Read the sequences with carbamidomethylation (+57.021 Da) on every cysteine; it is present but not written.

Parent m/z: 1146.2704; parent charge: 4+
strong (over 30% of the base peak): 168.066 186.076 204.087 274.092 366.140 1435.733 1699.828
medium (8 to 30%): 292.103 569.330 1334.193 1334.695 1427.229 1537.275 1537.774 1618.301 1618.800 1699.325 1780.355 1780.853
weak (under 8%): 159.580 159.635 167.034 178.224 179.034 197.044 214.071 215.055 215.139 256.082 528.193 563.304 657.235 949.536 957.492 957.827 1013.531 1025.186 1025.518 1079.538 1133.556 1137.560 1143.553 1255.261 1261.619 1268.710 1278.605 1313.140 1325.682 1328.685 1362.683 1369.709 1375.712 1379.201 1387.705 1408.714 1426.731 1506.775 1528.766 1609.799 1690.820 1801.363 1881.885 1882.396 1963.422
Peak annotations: no ion series assigned
Proposed sequence: none found
Observed mass: 4581.052 Da

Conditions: Taxonomy: Homo sapiens. The proteins had been digested by trypsin. Note that the data were acquired on Orbitrap Fusion Lumos with HCD fragmentation.